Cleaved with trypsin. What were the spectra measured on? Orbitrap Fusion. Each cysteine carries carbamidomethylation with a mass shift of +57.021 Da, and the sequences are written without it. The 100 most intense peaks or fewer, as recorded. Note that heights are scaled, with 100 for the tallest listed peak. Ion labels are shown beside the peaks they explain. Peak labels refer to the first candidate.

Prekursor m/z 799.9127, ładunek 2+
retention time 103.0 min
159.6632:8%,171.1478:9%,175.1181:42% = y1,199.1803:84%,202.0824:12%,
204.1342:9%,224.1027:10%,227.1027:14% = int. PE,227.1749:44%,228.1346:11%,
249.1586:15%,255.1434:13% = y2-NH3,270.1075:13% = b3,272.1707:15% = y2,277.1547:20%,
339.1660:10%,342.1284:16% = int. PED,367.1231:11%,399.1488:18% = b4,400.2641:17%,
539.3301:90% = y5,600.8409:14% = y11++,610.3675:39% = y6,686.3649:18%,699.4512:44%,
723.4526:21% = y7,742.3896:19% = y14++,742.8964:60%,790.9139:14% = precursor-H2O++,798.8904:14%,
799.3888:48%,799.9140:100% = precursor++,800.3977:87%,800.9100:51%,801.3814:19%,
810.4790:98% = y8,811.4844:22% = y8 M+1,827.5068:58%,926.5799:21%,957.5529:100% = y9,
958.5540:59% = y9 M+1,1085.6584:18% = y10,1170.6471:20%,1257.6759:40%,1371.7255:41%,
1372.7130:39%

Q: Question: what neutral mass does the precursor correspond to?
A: 1597.811 Da, obtained as 2 × (m/z − 1.00728).

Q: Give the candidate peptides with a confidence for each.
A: {"DGPEDKFSLAPVAPR": "99%"}

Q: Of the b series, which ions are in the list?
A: b3 and b4.